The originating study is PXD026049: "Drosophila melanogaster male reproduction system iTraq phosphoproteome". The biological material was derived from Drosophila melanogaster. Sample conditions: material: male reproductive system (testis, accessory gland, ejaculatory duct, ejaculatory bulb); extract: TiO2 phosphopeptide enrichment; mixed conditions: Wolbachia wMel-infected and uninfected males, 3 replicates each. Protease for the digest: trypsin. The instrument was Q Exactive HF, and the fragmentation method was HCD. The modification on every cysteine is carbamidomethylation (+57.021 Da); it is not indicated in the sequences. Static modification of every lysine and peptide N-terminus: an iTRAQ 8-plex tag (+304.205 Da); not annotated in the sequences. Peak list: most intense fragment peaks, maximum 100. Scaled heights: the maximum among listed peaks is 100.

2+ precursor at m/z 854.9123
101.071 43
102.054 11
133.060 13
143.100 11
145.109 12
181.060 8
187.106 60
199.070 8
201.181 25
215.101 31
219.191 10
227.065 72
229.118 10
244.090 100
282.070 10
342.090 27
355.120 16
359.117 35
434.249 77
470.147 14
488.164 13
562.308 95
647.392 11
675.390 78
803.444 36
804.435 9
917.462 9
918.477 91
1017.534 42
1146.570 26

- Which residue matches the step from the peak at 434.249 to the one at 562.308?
  The residue matching the gap of 128.059 is glutamine (Q), residue mass 128.059.

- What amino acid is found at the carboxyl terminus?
  The residue is serine (S).

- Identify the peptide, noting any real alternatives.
  1. EQIQDVEDQDVS	99%

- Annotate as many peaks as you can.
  [(244.090, "QD internal"), (562.308, "b2"), (918.477, "b5"), (675.390, "b3"), (434.249, "b1"), (187.106, "y2-H2O"), (101.071, "Q immonium"), (1017.534, "b6"), (803.444, "b4"), (359.117, "DQD internal"), (215.101, "DV internal"), (1146.570, "b7"), (102.054, "E immonium"), (647.392, "a3")]